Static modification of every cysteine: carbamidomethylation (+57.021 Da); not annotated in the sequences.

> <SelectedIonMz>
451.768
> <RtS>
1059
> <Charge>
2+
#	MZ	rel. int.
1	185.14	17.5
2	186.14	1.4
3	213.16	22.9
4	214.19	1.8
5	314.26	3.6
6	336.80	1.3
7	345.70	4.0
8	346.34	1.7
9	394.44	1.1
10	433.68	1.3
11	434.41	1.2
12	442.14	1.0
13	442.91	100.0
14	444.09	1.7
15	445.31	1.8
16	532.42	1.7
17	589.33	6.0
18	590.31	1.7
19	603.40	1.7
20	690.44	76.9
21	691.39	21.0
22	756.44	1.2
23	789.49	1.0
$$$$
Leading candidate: LVTGSVQAK
Estimated confidence: fairly high, 85%
Alternative assignments: LVTDKAAGK - very low, 15%
Modified residues: none; Chemical formula: C39H71N11O13; Calculated monoisotopic mass: 901.5233 Da; Backbone bonds with an ion: 3 of 8; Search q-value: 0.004; Neutral mass: 901.521 Da; Termini: one end was not made by the enzyme; Residues whose order the peaks leave open: L1-V2, G4-A8
Fragment ions for the first candidate: y_6 = 589.33; y_7 +T = 690.44; y_7^2 = 345.70; b_2 +LV = 213.16; b_3 +T = 314.26; b_8 = 756.44; a_2 = 185.14; precursor-H2O^2 = 442.91; y_6 M+1 = 590.31; y_7 M+1 = 691.39

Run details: Sample details: run type: standard; material: synthetic tryptic peptide pool. How were the spectra acquired? On Orbitrap Fusion ETD, using CID. Fragment m/z values are accurate only to about 0.5. The peptides are synthetic standards.